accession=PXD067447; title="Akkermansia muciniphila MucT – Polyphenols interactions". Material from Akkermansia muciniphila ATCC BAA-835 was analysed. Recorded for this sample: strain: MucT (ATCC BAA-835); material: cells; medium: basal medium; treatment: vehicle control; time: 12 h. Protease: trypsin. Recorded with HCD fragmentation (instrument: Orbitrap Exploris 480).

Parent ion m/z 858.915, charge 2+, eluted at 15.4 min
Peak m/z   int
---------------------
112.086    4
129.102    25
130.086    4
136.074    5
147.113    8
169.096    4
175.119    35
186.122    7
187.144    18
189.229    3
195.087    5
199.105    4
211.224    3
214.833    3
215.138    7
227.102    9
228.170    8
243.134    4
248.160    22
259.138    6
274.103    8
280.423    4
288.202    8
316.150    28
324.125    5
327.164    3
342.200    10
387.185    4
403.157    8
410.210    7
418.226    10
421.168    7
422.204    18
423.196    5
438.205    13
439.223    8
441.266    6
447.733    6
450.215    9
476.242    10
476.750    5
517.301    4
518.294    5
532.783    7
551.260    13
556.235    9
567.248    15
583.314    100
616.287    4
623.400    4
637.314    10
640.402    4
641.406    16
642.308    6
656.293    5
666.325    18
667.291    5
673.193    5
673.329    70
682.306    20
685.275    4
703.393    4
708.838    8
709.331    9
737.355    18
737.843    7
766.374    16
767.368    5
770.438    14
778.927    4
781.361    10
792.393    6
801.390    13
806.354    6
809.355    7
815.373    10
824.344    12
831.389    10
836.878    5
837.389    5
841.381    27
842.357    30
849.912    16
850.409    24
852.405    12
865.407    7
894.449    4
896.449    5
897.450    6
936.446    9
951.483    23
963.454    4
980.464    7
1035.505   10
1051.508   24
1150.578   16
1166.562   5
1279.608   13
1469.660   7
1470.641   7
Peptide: DKGHEVAQAVMTSDTK
P(correct): 99%
Molecular formula: C70H117N21O27S | Backbone bonds with an ion: 13 of 15 | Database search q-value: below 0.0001 | Protein: Arginine biosynthesis bifunctional protein ArgJ (argJ, B2UKZ7) | Protein's organism: Akkermansia muciniphila | Residues the ladder does not order: K2-G3, S13-D14
Annotated peaks: 129.102: y1-H2O; 130.086: y1-NH3; 147.113: y1; 227.102: b2-NH3; 248.160: y2; 410.210: a4; 423.196: internal-GHEV; 438.205: b4; 450.215: y4; 551.260: y5; 567.248: b5; 666.325: b6; 682.306: y6; 708.838: y13++; 737.355: b7; 781.361: y7; 792.393: y15-H2O++; 801.390: y15++; 849.912: precursor-H2O++; 850.409: precursor-NH3++; 852.405: y8; 865.407: b8; 936.446: b9; 963.454: y9-NH3; 980.464: y9; 1035.505: b10; 1051.508: y10; 1150.578: y11; 1166.562: b11; 1279.608: y12; 1469.660: b14